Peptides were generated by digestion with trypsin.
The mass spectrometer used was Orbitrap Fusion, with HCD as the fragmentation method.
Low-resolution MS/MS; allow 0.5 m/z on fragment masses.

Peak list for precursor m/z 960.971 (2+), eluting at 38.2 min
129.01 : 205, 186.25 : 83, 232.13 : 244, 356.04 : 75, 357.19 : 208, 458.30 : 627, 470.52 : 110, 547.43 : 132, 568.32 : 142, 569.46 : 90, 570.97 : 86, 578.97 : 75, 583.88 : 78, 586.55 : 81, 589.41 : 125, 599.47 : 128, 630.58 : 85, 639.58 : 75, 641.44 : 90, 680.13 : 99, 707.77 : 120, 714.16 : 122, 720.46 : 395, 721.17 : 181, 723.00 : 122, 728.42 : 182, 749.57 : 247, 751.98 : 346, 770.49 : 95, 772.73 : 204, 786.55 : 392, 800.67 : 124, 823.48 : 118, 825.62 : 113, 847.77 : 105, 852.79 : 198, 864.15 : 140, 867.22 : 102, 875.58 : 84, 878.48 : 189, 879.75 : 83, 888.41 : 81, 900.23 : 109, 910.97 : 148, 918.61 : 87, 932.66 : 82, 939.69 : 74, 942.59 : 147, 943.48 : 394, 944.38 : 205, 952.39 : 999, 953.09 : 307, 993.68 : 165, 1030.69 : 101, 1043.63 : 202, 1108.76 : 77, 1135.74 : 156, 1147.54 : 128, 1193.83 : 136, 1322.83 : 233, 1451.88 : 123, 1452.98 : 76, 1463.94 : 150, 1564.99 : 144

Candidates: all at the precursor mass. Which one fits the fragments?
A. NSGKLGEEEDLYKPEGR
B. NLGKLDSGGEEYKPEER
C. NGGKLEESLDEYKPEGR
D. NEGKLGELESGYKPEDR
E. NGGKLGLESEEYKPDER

C
In terms of matched b and y ions, the counts are 6 for A, 5 for B, 17 for C, 7 for D and 8 for E.

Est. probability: 99%
Matched peaks: {"232.13": "y2", "458.30": "y4", "586.55": "y5", "749.57": "y6", "878.48": "y7", "993.68": "y8", "1193.83": "y10", "1322.83": "y11", "1451.88": "y12", "1564.99": "y13", "875.58": "y15²⁺", "357.19": "b4", "470.52": "b5", "599.47": "b6", "728.42": "b7", "1043.63": "b10", "1463.94": "b13", "952.39": "p-H2O²⁺", "1452.98": "y12 isotope"}